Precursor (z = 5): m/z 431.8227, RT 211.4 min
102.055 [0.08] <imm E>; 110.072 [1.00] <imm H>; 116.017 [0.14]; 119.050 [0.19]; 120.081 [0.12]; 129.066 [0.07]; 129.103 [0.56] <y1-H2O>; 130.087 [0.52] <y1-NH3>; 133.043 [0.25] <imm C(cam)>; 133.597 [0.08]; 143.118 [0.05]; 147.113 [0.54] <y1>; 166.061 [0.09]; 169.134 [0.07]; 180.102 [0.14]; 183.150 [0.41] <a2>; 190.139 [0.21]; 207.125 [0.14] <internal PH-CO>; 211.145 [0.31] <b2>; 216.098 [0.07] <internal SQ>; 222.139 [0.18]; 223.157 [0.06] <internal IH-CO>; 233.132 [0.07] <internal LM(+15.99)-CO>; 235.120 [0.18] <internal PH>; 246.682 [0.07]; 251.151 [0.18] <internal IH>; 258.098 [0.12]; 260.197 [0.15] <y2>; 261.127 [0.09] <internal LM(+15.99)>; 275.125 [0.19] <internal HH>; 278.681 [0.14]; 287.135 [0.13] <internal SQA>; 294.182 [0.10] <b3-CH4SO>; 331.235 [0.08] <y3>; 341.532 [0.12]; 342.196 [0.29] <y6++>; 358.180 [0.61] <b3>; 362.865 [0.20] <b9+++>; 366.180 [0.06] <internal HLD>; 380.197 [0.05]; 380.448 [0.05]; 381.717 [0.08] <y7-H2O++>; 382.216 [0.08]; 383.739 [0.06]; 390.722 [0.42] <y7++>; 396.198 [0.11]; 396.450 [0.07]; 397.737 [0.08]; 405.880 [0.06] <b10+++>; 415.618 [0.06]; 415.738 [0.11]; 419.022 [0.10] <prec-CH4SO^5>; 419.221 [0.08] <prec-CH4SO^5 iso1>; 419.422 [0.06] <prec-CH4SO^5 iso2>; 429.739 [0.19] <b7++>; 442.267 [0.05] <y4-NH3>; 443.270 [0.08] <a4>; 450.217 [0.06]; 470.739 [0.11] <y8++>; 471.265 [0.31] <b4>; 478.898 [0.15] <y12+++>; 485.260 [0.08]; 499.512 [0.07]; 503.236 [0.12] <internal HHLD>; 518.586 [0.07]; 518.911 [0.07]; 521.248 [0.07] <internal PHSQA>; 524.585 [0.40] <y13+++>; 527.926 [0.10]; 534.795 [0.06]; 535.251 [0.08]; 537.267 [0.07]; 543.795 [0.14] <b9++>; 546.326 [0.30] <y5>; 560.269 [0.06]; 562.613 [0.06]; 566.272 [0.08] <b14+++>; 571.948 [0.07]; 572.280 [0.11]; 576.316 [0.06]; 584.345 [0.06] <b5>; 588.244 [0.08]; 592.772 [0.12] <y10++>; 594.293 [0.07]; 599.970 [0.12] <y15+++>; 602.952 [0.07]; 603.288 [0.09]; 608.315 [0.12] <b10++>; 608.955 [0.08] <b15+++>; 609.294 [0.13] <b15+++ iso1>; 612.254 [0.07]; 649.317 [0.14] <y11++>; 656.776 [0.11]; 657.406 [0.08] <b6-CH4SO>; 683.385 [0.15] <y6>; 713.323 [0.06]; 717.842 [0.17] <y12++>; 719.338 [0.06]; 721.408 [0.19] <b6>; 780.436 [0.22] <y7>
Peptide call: PLM(+15.99)IIHHLDEC(+57.02)PHSQALK (high)
Calculated monoisotopic mass: 2154.0714 Da | Bond coverage: 16 of 17 | Order not fixed by the main ion series: P1-L2

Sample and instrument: The biological source of the sample is Homo sapiens. The sample: material: colorectal tissue, microdissected cells (FFPE); clinical group: adenoma. Proteins were digested with trypsin. Dissociation method: HCD.